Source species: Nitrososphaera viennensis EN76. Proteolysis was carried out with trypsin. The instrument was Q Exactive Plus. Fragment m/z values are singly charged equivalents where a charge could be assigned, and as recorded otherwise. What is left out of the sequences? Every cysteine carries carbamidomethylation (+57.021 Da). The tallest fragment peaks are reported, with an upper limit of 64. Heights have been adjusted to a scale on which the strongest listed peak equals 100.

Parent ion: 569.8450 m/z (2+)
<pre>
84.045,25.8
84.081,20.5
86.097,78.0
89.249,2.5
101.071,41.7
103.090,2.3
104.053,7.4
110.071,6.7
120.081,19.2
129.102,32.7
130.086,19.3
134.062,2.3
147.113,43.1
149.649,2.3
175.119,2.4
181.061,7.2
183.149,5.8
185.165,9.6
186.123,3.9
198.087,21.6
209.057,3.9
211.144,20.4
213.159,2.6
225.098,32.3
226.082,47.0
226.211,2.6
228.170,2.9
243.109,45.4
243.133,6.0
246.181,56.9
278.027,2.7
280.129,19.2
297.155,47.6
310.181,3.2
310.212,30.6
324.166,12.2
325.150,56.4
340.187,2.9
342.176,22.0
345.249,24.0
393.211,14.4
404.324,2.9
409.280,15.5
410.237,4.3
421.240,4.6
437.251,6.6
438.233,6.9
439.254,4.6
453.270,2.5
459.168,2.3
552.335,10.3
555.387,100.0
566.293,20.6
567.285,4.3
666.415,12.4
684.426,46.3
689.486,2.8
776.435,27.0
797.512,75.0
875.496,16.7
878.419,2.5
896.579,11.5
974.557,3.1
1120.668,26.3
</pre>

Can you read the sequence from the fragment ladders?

The precursor m/z of 569.8450 at charge 2+ translates to a neutral mass of 1137.675 Da.

Beginning at water plus a proton (19.018), read the y ions from the C-terminus:
y1 147.113: +128.095 = K
y2 246.181: +99.068 = V
y3 345.249: +99.068 = V
y5 555.387: +210.138 = a gap that may be L/I + P (this step gives no order)
y6 684.426: +129.039 = E
y7 797.512: +113.086 = L/I
y8 896.579: +99.067 = V
Gap between the last y ion and the whole peptide (MH+): 242.10 = a gap that may be N + Q (this step gives no order)

b ladder, starting at 1.007 for a proton, read from the N-terminus:
b2 243.109: +242.102 = a gap that may be N + Q (this step gives no order)
b3 342.176: +99.067 = V

From these steps alone: <gap 242.102>VLE<gap 210.138>VVK. Any L could be I.

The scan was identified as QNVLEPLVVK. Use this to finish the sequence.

242.102 Da is QN, whose residues add up to 242.102.
210.138 Da is PL, whose residues add up to 210.137.
Calculated mass 1137.676 Da; observed 1137.675 Da.

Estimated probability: 99%
Fragment annotation:
147.113  y1
246.181  y2
345.249  y3
555.387  y5
684.426  y6
797.512  y7
896.579  y8
243.109  b2
342.176  b3
129.102  y1-H2O
130.086  y1-NH3
228.170  y2-H2O
666.415  y6-H2O
225.098  b2-H2O
226.082  b2-NH3
324.166  b3-H2O
325.150  b3-NH3
437.251  b4-H2O
438.233  b4-NH3
566.293  b5-H2O
776.435  b7-H2O
875.496  b8-H2O
974.557  b9-H2O
101.071  a1
183.149  internal PL-CO
185.165  internal VL-CO
211.144  internal PL
213.159  internal VL
243.133  internal LE
310.212  internal PLV
340.187  internal LEP
409.280  internal PLVV
439.254  internal VLEP
453.270  internal LEPL
84.045  E-H2O immonium
84.081  K-NH3 immonium
86.097  L/I immonium